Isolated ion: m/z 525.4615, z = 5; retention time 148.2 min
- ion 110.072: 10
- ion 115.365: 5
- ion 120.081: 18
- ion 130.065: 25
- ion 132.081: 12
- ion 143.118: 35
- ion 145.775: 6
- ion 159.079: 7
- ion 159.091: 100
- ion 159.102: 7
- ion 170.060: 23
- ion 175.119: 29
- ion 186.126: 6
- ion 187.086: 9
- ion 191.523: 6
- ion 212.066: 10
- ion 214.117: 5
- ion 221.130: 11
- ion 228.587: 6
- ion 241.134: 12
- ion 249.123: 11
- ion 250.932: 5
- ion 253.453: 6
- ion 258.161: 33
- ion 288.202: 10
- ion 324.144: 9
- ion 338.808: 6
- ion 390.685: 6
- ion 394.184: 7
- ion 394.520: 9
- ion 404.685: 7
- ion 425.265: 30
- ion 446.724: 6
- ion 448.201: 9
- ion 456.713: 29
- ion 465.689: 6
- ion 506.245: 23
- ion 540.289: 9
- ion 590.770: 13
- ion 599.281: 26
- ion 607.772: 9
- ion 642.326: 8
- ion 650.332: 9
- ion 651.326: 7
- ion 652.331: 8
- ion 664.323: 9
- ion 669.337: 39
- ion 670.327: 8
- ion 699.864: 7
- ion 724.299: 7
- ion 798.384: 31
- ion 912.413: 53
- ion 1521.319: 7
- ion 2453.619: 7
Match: GIWHN(deam)DNKTFLVWVNEEDHLR
Chance of being right: 0.90
Other candidates: GIWHNDN(deam)KTFLVWVNEEDHLR - 0.10
Too few site-determining ions to place the modification firmly.
Chemical formula: C119H171N33O35; Intensity explained: 67%; Bonds covered: 12 of 20; From protein: Creatine kinase B-type (CKB, P12277); Protein's organism: Homo sapiens; Order not shown by the fragments: G1-D6, N7-F10
Peak assignments under the best match:
mz,ion
110.072,imm(H)
120.081,imm(F)
143.118,a2
159.091,imm(W)
175.119,y1
214.117,int(VN)
221.130,int(TF-CO)
249.123,int(TF)
288.202,y2
324.144,int(WH)
390.685,y6-H2O++
425.265,y3
448.201,y7-NH3++
456.713,y7++
506.245,y8++
540.289,y4
590.770,y9-NH3++
599.281,y9++
607.772,b10++
651.326,y5-H2O
652.331,b16+++
664.323,b11++
669.337,y5
724.299,b6
798.384,y6
912.413,y7

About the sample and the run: Sample from Homo sapiens. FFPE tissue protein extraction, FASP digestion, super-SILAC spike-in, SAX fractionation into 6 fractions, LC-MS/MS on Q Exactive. Recorded for this sample: material: FFPE prostate tissue; extract: whole cell protein extract; method: super-SILAC spike-in, SAX fractionation, Q Exactive. For digestion, trypsin was used. Dissociation method: HCD.